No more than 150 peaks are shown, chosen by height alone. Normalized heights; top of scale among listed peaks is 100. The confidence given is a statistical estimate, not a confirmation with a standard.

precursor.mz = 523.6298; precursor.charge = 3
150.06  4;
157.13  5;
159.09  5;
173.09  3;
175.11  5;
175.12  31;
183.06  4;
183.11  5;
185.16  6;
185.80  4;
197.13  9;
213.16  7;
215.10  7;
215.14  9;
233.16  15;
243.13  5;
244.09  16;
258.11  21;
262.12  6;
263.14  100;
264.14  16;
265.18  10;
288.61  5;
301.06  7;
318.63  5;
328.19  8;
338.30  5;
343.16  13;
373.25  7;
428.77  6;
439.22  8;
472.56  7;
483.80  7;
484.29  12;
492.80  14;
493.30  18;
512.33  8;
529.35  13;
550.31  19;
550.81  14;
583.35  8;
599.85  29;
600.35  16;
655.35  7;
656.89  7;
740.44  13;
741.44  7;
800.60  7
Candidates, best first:
1. GAELVDQVLDVVRR, 99%
Modified residues: none | Theoretical neutral mass: 1567.8682 Da | Precursor error: -0.4 ppm | Intensity explained: 43% | Backbone bonds with an ion: 7 of 13 | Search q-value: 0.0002 | Observed mass: 1567.868 Da | Peptide ends: one end was not made by the enzyme | Order not shown by the fragments: G1-E3, V8-D10, V11-R13
Peak identities: 175.12 (y1+) | 258.11 (b3+) | 265.18 (y4++) | 328.19 (int LVD) | 343.16 (int VDQ) | 428.77 (y7++) | 483.80 (y8-H2O++) | 484.29 (y8-NH3++) | 492.80 (y8++) | 512.33 (y4-NH3+) | 529.35 (y4+) | 550.31 (y9++) | 550.81 (y9++ isotope) | 599.85 (y10++) | 600.35 (y10++ isotope) | 740.44 (y6-NH3+) | 741.44 (y6-NH3+ isotope)

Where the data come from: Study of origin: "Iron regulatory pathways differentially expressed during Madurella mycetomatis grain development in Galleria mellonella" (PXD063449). Sample: Madurella mycetomatis. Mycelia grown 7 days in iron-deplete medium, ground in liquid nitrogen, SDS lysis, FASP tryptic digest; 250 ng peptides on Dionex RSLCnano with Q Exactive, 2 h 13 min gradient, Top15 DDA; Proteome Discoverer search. Recorded for this sample: strain: MM55; material: mycelia; treatment: iron limitation; time: 7 days; medium: iron-deplete yeast nitrogen base with glucose and glutamine, pH 6.5; extract: SDS lysate, FASP tryptic digest. Protease for the digest: trypsin. Instrument: Q Exactive; fragmentation: HCD.